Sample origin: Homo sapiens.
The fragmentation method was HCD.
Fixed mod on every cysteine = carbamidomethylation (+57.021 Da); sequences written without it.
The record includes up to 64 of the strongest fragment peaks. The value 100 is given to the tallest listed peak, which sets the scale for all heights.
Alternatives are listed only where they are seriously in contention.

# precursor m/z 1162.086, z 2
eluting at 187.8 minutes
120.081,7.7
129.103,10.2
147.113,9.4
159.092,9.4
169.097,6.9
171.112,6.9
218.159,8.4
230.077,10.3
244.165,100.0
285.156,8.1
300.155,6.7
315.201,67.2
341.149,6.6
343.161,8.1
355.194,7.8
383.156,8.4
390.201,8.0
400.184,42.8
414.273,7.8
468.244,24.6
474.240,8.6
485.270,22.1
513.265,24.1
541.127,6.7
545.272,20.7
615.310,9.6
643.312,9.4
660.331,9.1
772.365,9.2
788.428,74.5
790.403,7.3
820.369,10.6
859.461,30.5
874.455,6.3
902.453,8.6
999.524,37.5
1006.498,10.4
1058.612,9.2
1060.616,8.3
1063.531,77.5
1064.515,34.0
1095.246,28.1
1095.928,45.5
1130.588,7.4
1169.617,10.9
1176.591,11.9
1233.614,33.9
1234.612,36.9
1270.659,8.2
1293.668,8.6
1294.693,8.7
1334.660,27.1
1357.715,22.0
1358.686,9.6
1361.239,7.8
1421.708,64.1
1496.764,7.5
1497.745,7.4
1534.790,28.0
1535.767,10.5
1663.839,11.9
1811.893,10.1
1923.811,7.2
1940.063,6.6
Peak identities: {"imm(F)": 120.08, "y1-H2O": 129.10, "y1": 147.11, "AP internal": 169.10, "b2": 171.11, "ND internal": 230.08, "y2": 244.17, "b3": 285.16, "y3": 315.20, "LND internal": 343.16, "b4-NH3": 383.16, "LFE internal": 390.20, "b4": 400.18, "y4": 414.27, "a5": 485.27, "b5": 513.27, "PGGYVA internal": 545.27, "b6-NH3": 643.31, "b6": 660.33, "b7-NH3": 772.37, "y8": 788.43, "y9": 859.46, "b8": 902.45, "y11-CH4SO": 999.52, "y10": 1006.50, "y11": 1063.53, "y12": 1176.59, "y13": 1233.61, "y13+i": 1234.61, "y14": 1334.66, "y15-CH4SO": 1357.72, "y15": 1421.71, "y16": 1534.79, "b15": 1535.77, "y17": 1663.84}
Match: GLNDLFELSTGIGM(+15.99)APGGYVAPK
Probability: 99%
Molecular formula: C104H163N25O33S | Calculated monoisotopic mass: 2322.1566 Da | Share of listed intensity explained: 72% | Bonds covered: 18 of 22 | Organism: Homo sapiens